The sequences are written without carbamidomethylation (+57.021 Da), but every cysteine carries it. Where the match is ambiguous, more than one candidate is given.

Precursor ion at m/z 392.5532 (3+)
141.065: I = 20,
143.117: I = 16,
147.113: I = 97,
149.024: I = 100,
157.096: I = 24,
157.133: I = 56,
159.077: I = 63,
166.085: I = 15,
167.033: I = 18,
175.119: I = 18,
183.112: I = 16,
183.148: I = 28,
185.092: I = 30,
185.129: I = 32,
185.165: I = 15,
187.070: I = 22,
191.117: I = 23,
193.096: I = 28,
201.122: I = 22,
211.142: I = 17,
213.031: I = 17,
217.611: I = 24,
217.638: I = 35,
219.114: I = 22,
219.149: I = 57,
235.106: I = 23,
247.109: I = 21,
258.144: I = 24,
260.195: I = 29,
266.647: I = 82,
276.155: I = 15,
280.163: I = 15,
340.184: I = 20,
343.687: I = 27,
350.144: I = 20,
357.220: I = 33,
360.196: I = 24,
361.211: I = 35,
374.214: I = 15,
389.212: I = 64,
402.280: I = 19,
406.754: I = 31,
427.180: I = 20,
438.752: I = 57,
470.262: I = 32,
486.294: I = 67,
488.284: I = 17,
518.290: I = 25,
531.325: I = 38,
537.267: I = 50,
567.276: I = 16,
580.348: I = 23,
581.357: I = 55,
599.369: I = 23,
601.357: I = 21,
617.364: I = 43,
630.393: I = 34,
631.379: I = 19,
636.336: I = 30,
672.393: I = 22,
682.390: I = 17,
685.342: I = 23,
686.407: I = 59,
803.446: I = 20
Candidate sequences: {"EGLVM(ox)VEVRK": 0.99}
Modifications: oxidation on M5; Elemental formula: C50H90N14O16S; Calculated mass: 1174.6380 Da; Precursor error: -0.2 ppm; Source protein: Staphylococcal nuclease domain-containing protein 1 (SND1, Q863B3); Residues: 858-867
Ion assignments: 147.113 y1, 486.294 y8-H2O^2, 159.077 a2, 438.752 y7^2, 531.325 y4, 630.393 y5, 406.754 y7-CH4SO^2, 360.196 internal LVM(ox), 187.070 b2, 402.280 y3

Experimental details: The material is from Bos taurus. Sample details: material: testes parenchyma. Protease used: trypsin. Acquisition details: instrument Q Exactive, fragmentation HCD.